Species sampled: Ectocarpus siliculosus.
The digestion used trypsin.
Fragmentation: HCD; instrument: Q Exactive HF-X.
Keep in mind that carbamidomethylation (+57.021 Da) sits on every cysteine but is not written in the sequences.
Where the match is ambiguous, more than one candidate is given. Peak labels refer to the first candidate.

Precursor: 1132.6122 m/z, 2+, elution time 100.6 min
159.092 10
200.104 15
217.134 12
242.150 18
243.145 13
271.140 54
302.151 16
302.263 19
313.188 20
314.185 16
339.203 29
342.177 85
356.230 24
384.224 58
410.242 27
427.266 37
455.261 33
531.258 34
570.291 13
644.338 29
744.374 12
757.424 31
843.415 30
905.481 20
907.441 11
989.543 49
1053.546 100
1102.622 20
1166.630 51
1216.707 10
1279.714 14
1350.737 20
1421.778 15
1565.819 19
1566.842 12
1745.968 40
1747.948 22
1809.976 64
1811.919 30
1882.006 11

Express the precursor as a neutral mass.
First m/z − 1.00728, then × 2: 2263.210 Da.

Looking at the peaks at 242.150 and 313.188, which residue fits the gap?
The gap amounts to 71.038; the matching residue is alanine (A) at residue mass 71.037.

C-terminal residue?
K (lysine).

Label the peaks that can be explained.
570.291 is y4, 843.415 is y6 +SW, 1053.546 is y8 +PI, 1166.630 is y9 +L, 1279.714 is y10 +I, 1350.737 is y11 +A, 1421.778 is y12 +A, 1565.819 is y14 +GS, 1809.976 is y16 +PF, 905.481 is y16++, 242.150 is b3 +GAI, 313.188 is b4 +A, 384.224 is b5 +A, 455.261 is b6 +A, 989.543 is y8-CH4SO, 1102.622 is y9-CH4SO, 1745.968 is y16-CH4SO, 356.230 is a5, 427.266 is a6, 302.151 is internal-PFG, 531.258 is internal-PFGSAA, 159.092 is imm W

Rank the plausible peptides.
GAIAAAPFGSAAILPISWM[Oxidation]YIK
Probability correct: 99%
Lower-ranked matches: -